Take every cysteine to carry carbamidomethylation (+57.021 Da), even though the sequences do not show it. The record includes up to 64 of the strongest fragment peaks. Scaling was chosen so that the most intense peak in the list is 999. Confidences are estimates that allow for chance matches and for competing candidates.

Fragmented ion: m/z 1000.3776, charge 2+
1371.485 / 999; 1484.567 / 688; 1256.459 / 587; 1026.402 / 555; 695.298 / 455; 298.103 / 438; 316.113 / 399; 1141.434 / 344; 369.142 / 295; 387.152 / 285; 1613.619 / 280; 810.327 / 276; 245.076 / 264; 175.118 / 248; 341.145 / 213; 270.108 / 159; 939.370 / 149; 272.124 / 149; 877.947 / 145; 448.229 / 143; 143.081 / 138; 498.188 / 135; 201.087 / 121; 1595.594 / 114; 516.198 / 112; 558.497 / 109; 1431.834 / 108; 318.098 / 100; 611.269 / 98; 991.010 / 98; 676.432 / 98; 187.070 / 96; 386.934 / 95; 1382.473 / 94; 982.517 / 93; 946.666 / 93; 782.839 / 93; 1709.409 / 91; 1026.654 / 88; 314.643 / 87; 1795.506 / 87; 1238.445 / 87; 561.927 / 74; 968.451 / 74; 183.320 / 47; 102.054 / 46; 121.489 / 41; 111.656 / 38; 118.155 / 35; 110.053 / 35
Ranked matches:
  EDAAELDDDSEDSCCLR (0.99)
Modifications: only the fixed ones
Chemical formula: C75H118N22O38S2
Calculated mass: 1998.7419 Da
Matched intensity: 76%
Cleavages seen: 13 of 16
Neutral mass: 1998.741 Da
Stretches of unproven order: E1-D2, S13-C14, C15-L16
Fragment annotation: 175.12 -> y1 | 448.23 -> y3 | 695.30 -> y5 | 810.33 -> y6 | 939.37 -> y7 | 1026.40 -> y8 | 1141.43 -> y9 | 1256.46 -> y10 | 1371.49 -> y11 | 1484.57 -> y12 | 1613.62 -> y13 | 245.08 -> b2 | 316.11 -> b3 | 387.15 -> b4 | 516.20 -> b5 | 1238.45 -> y10-H2O | 1595.59 -> y13-H2O | 298.10 -> b3-H2O | 369.14 -> b4-H2O | 498.19 -> b5-H2O | 611.27 -> b6-H2O | 102.05 -> a1 | 143.08 -> int(AA) | 201.09 -> int(AE) | 272.12 -> int(AAE)

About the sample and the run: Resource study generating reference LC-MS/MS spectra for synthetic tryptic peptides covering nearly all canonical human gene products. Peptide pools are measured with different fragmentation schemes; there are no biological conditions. Recorded for this sample: run type: standard. Acquired with HCD fragmentation. The sample consists of synthetic peptides.